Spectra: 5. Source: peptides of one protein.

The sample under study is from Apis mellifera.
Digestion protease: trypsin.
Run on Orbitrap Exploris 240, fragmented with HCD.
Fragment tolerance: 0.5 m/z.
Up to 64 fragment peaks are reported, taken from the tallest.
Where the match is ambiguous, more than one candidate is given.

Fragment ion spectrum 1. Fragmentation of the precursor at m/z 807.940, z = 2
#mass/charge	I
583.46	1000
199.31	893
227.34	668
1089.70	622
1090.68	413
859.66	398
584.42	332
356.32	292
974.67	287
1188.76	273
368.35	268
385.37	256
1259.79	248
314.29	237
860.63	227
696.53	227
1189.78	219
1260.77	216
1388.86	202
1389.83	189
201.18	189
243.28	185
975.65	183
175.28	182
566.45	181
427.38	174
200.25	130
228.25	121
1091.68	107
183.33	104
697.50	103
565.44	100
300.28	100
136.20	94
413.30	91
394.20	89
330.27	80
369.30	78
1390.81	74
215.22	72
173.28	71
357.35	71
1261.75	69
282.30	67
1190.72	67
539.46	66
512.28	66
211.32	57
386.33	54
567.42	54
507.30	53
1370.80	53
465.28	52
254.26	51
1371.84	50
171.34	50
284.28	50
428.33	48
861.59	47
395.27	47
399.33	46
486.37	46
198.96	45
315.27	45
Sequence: LLEAVDDYIPTPIR
Certainty: 99%
Annotated peaks: {"136.20": "imm Y", "175.28": "y1", "199.31": "a2", "227.34": "b2", "356.32": "b3", "357.35": "b3 M+1", "368.35": "y3-NH3", "369.30": "y3-NH3 M+1", "385.37": "y3", "386.33": "y3 M+1", "399.33": "a4", "427.38": "b4", "428.33": "b4 M+1", "486.37": "y4", "565.44": "y5-H2O", "566.45": "y5-NH3", "567.42": "y5-NH3 M+1", "583.46": "y5", "584.42": "y5 M+1", "696.53": "y6", "697.50": "y6 M+1", "859.66": "y7", "860.63": "y7 M+1", "974.67": "y8", "975.65": "y8 M+1", "1089.70": "y9", "1090.68": "y9 M+1", "1188.76": "y10", "1189.78": "y10 M+1", "1259.79": "y11", "1260.77": "y11 M+1", "1370.80": "y12-H2O", "1388.86": "y12", "1389.83": "y12 M+1"}

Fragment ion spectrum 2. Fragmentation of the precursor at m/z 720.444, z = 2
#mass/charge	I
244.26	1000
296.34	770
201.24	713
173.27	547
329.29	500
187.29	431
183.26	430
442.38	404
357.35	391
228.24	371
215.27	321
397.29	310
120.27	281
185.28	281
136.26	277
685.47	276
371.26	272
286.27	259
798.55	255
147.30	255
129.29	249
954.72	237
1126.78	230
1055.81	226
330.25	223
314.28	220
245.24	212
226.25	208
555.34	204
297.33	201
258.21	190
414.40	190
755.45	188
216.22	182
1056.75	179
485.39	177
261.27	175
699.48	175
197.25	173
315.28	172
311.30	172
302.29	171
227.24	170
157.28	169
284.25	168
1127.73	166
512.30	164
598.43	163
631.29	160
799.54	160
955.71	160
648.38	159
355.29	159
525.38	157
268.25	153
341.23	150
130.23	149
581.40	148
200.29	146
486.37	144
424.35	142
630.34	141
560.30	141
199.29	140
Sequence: VTIATGVITNILPK
Certainty: 99%
Annotated peaks: {"129.29": "y1-H2O", "147.30": "y1", "173.27": "a2", "183.26": "b2-H2O", "201.24": "b2", "226.25": "y2-H2O", "244.26": "y2", "286.27": "a3", "296.34": "b3-H2O", "314.28": "b3", "357.35": "y3", "486.37": "b5", "525.38": "b6-H2O", "685.47": "y6", "755.45": "b8", "798.55": "y7", "799.54": "y7 M+1", "954.72": "y9", "955.71": "y9 M+1", "1055.81": "y10", "1056.75": "y10 M+1", "1126.78": "y11", "1127.73": "y11 M+1"}

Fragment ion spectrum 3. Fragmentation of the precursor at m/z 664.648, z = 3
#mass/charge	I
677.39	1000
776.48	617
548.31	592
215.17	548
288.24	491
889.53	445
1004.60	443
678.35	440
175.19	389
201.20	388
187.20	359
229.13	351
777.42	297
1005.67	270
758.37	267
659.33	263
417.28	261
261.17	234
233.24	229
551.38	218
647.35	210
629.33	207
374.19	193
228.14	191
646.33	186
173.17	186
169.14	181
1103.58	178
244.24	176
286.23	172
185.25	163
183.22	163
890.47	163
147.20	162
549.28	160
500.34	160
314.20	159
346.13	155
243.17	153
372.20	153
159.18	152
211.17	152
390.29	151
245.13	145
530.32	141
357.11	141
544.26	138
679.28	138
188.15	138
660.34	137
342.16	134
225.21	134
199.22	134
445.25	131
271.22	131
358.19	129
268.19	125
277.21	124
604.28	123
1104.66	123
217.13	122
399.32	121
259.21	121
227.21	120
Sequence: VDVADEEMVDLVEMELR
Certainty: 99%
Annotated peaks: {"175.19": "y1", "187.20": "a2", "215.17": "b2", "271.22": "y2-NH3", "286.23": "a3", "288.24": "y2", "314.20": "b3", "399.32": "y3-H2O", "417.28": "y3", "445.25": "b8²⁺ or y7²⁺", "500.34": "b5", "530.32": "y4-H2O", "548.31": "y4", "549.28": "y4 M+1", "629.33": "b6", "677.39": "y5", "678.35": "y5 M+1", "758.37": "b7", "776.48": "y6", "777.42": "y6 M+1", "889.53": "y7", "890.47": "y7 M+1", "1004.60": "y8", "1005.67": "y8 M+1", "1103.58": "y9 or b10"}

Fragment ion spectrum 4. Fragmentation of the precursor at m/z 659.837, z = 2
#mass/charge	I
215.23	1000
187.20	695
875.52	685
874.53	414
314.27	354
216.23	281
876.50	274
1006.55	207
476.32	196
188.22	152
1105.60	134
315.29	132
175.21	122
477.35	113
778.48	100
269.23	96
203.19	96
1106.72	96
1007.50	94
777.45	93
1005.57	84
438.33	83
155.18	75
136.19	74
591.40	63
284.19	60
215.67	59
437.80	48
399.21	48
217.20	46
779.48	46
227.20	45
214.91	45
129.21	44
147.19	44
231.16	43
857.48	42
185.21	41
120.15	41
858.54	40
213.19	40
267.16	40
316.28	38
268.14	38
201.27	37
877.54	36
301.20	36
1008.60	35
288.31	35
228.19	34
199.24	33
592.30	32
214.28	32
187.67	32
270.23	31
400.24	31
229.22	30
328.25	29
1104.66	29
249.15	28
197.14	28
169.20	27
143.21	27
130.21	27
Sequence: TLVMPGEDSTIR
Certainty: 99%
Annotated peaks: {"175.21": "y1", "187.20": "a2", "197.14": "b2-H2O", "215.23": "b2", "288.31": "y2", "314.27": "b3", "437.80": "y8²⁺", "476.32": "y4", "591.40": "y5", "592.30": "y5 M+1", "777.45": "y7", "857.48": "y8-NH3", "874.53": "y8", "1005.57": "y9", "1104.66": "y10"}

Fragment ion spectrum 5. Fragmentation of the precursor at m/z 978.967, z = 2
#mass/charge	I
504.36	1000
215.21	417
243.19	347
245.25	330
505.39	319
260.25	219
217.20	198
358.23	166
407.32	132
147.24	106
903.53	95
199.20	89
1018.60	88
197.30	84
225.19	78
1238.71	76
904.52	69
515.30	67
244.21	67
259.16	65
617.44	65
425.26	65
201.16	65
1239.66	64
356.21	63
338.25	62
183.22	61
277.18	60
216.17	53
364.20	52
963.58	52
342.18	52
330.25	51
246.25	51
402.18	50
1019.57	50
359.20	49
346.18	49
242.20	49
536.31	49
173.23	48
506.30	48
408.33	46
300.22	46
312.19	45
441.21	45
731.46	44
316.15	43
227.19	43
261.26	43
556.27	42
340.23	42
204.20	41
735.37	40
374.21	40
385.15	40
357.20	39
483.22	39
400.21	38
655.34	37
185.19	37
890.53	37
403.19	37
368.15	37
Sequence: ELLSEM[+15.9949]GYDGDNIPFIK
Certainty: 99%
Annotated peaks: {"147.24": "y1", "215.21": "a2", "225.19": "b2-H2O", "242.20": "y2-H2O", "243.19": "b2", "260.25": "y2", "338.25": "b3-H2O", "356.21": "b3", "407.32": "y3", "408.33": "y3 M+1", "425.26": "b4-H2O", "504.36": "y4", "505.39": "y4 M+1", "617.44": "y5", "731.46": "y6", "903.53": "y8", "904.52": "y8 M+1", "1018.60": "y9", "1019.57": "y9 M+1", "1238.71": "y11", "1239.66": "y11 M+1"}

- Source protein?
  Elongation factor Tu (408328, A0A7M7R6B3).

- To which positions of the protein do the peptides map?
  VDVADEEMVDLVEMELR (188-204), ELLSEMGYDGDNIPFIK (205-221), LLEAVDDYIPTPIR (243-256), TLVMPGEDSTIR (399-410), VTIATGVITNILPK (432-445).

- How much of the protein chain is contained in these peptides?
  They account for 74 of the protein's 469 residues (16%).